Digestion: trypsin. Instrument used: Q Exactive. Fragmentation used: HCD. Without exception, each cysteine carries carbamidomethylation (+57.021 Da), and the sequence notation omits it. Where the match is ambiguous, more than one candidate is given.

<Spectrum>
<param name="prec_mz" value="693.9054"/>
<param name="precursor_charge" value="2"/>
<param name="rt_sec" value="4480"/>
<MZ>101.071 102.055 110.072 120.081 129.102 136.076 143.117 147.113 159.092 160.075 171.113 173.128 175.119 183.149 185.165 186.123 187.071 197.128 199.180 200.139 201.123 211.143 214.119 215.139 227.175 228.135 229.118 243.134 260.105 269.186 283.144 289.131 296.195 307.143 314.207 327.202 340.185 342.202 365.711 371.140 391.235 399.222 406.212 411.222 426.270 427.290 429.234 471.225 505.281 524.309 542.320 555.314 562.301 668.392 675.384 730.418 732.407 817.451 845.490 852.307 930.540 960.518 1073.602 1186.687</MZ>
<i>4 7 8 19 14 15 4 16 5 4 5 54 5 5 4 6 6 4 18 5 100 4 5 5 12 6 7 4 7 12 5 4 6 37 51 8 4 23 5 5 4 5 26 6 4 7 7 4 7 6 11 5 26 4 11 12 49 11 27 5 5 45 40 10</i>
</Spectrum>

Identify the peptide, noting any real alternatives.
SLILDIGLGVVCK
Conf.: 99%
Next best: -

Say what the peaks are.
y1+ at 147.113; y2+ at 307.143; y3+ at 406.212; y4+ at 505.281; y5+ at 562.301; y6+ at 675.384; y7+ at 732.407; y8+ at 845.490; y9+ at 960.518; y10+ at 1073.602; y11+ at 1186.687; b2+ at 201.123; b3+ at 314.207; b4+ at 427.290; b5+ at 542.320; y1-H2O+ at 129.102; y2-H2O+ at 289.131; b3-H2O+ at 296.195; b5-H2O+ at 524.309; a2+ at 173.128; internal IG-CO at 143.117; internal IG at 171.113; internal LI-CO at 199.180; internal LI at 227.175; internal GLG at 228.135; internal LD at 229.118; internal VC at 260.105; internal GLGV at 327.202; internal ILD at 342.202; internal LDIG at 399.222

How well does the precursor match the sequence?
theoretical_mz=693.9049; error=+0.7 ppm.

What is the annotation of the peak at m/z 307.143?
Identity of m/z 307.143: y2+ - the last 2 residues (CK), charge 1+.

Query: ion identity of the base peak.
m/z 201.123 corresponds to b2+, i.e. the first 2 residues (SL), charge 1+.

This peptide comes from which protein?
Partial AB-hydrolase lipase domain-containing protein (PSYICH_LOCUS6016, A0A9P0CMV8), residues 246 to 258.